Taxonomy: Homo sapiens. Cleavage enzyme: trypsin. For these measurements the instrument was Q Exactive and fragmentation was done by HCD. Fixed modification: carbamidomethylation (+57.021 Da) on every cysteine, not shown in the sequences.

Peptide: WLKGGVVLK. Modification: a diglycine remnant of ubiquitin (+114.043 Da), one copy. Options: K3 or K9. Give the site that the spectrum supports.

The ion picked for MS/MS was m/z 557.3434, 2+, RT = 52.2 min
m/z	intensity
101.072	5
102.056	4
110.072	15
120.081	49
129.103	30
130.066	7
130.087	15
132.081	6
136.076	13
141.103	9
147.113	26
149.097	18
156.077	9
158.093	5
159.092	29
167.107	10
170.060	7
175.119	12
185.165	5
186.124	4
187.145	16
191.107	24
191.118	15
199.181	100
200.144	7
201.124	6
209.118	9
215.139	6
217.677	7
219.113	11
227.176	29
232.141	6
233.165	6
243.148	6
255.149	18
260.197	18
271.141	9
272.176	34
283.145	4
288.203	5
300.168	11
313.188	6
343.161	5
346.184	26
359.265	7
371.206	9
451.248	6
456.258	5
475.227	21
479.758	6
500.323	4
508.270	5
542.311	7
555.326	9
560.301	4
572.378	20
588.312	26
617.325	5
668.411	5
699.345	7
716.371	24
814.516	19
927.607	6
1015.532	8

y1+ at 147.113, y2+ at 260.197 and y3+ at 359.265: consistent with K3, not with K9. WLK[+114.0429]GGVVLK, modified at K3.

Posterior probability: 0.99
Interpreted peaks:
147.11 y1+
260.20 y2+
359.27 y3+
572.38 y6+
814.52 y7+
927.61 y8+
300.17 b2+
542.31 b3+
129.10 y1-H2O+
130.09 y1-NH3+
272.18 a2+
313.19 internal GGVV
456.26 internal K[+114.0429]GGV
159.09 W immonium